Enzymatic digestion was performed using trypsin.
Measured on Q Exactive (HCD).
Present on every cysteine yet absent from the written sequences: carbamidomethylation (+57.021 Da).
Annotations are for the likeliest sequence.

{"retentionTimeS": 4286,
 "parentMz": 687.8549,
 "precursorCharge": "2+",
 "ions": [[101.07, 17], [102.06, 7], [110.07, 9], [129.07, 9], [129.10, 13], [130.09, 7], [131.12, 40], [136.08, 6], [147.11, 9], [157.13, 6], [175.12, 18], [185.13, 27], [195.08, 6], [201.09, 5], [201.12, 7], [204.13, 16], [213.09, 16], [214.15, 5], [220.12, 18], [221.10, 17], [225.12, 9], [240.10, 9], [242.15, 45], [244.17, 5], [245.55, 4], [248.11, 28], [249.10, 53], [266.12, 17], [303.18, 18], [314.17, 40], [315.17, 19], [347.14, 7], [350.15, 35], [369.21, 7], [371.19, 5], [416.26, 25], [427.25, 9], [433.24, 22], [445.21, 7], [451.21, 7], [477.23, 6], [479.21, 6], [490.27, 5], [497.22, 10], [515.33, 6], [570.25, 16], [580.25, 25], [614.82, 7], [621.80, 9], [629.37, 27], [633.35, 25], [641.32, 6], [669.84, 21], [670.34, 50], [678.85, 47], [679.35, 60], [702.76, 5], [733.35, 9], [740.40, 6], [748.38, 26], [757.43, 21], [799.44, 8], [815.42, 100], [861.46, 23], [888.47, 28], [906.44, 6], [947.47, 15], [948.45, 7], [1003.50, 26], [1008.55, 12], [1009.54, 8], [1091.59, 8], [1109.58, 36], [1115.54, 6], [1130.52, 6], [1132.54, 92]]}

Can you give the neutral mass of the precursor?
M = (m/z − 1.00728) × 2 = 1373.695 Da.

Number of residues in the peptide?
It contains 12 residues.

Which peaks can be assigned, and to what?
147.11: y1 +K
204.13: y2 +G
433.24: y4 +TQ
633.35: y6 +SL
748.38: y7 +D
861.46: y8 +I
1109.58: y10 +TF
266.12: b2 +QH
129.10: y1-H2O
130.09: y1-NH3
315.17: y3-NH3
1091.59: y10-H2O
614.82: y11-H2O²⁺
248.11: b2-H2O
249.10: b2-NH3
350.15: b3-NH3
497.22: b4-NH3
101.07: a1
678.85: precursor-H2O²⁺
679.35: precursor-NH3²⁺
477.23: int. TFID
110.07: imm. H

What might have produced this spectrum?
QHTFIDSLTQGK
Match probability: 99%

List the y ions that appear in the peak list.
y1, y2, y4, y6, y7, y8 and y10.

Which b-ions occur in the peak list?
b2.